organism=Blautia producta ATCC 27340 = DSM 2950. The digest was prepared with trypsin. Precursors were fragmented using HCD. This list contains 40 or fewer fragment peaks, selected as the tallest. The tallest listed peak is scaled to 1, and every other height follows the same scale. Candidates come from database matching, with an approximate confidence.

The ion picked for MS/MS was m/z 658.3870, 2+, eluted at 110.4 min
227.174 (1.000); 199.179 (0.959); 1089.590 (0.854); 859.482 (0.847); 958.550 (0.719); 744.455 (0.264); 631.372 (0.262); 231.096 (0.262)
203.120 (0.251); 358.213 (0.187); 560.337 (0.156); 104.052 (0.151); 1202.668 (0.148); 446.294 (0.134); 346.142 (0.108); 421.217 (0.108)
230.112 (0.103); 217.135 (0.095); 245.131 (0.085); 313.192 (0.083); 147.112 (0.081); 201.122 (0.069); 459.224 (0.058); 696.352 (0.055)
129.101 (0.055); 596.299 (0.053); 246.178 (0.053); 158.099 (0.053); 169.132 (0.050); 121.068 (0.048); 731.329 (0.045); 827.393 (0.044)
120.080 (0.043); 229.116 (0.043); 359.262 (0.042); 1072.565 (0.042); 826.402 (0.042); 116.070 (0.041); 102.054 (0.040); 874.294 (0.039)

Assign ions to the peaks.
y1 +K 147.112
y2 +V 246.178
y3 +L 359.262
y4 +S 446.294
y5 +N 560.337
y6 +A 631.372
y7 +L 744.455
y8 +D 859.482
y9 +V 958.550
y10 +M 1089.590
y11 +L 1202.668
b2 +IL 227.174
b3 +M 358.213
y1-H2O 129.101
y10-NH3 1072.565
a2 199.179
int SL 201.122
int LM-CO 217.135
int DL 229.116
int LM 245.131
int MVD 346.142
int LMVD 459.224
immonium M 104.052

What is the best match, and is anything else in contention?
ILMVDLANSLVK
ID confidence: 99%
Alternatives: none found